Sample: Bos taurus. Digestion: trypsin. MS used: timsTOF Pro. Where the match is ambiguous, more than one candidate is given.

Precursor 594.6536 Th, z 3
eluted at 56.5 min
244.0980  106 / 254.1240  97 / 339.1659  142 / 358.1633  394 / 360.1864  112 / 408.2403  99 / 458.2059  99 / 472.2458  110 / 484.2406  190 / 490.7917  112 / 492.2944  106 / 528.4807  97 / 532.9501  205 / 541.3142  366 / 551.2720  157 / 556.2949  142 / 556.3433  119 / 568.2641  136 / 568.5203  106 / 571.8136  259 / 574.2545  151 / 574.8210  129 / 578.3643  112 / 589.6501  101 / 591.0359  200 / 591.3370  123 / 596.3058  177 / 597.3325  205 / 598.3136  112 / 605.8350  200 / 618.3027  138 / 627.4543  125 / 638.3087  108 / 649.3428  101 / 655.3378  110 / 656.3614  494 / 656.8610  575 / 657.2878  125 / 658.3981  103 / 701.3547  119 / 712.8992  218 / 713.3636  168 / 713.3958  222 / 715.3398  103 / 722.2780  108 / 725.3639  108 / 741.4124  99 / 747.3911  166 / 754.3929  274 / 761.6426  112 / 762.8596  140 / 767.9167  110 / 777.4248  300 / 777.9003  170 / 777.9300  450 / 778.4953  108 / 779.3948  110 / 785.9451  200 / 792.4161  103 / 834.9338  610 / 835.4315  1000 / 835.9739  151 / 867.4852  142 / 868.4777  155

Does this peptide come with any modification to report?
Yes, the peptide has oxidation on M13.

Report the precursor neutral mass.
1780.939 Da; that is (m/z − 1.00728) times 3.

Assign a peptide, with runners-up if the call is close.
  LDELTETLLVVHM(ox)PR (strong, 95%)

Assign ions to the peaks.
835.4315 -> y14^2 13C, 834.9338 -> y14^2, 656.8610 -> y11^2 13C, 656.3614 -> y11^2, 777.9300 -> y13^2 13C, 358.1633 -> b3, 541.3142 -> y9^2, 777.4248 -> y13^2, 754.3929 -> y6, 713.3958 -> y12^2 13C, 712.8992 -> y12^2, 597.3325 -> y10-NH3^2, 605.8350 -> y10^2, 867.4852 -> y7, 591.3370 -> y5-CH4SO, 490.7917 -> y8^2, 655.3378 -> y5, 638.3087 -> y5-NH3

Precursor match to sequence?
theoretical_mz=594.6537; error=-0.2 ppm.

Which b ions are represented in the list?
b3.

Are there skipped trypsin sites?
No site was missed.

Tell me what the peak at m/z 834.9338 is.
Ion y14^2 is the peak at m/z 834.9338: the last 14 residues (DELTETLLVVHMPR), charge 2+.